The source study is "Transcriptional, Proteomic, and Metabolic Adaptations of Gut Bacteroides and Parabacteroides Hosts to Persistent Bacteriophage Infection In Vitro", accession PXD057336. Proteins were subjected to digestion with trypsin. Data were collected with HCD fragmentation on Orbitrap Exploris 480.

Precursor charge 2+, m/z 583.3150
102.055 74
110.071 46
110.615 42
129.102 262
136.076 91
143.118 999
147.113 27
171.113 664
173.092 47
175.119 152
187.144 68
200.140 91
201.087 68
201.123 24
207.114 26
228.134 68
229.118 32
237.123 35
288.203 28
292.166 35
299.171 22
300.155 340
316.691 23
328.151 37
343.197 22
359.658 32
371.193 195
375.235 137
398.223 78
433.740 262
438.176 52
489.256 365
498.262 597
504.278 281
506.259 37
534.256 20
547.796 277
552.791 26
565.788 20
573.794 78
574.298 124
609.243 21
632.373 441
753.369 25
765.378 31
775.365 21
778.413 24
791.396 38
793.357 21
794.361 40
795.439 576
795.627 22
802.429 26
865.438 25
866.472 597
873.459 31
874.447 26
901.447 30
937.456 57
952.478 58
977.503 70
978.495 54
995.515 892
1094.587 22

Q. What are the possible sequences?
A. AVEAYKESLR [0.99]

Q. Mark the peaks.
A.
| m/z | ion |
|---|---|
| 102.055 | imm E |
| 136.076 | imm Y |
| 143.118 | a2 |
| 171.113 | b2 |
| 173.092 | int EA-CO |
| 175.119 | y1 |
| 201.087 | int EA |
| 201.123 | int SL |
| 229.118 | int VE |
| 288.203 | y2 |
| 292.166 | int YK |
| 300.155 | b3 |
| 316.691 | y5++ |
| 343.197 | a4 |
| 371.193 | b4 |
| 375.235 | y3 |
| 398.223 | y6++ |
| 433.740 | y7++ |
| 489.256 | y8-H2O++ |
| 498.262 | y8++ |
| 504.278 | y4 |
| 506.259 | a5 |
| 534.256 | b5 |
| 547.796 | y9++ |
| 632.373 | y5 |
| 778.413 | y6-NH3 |
| 791.396 | b7 |
| 795.439 | y6 |
| 866.472 | y7 |
| 977.503 | y8-H2O |
| 978.495 | y8-NH3 |
| 995.515 | y8 |
| 1094.587 | y9 |

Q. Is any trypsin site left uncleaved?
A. Missed cleavage count: 1; located after K6.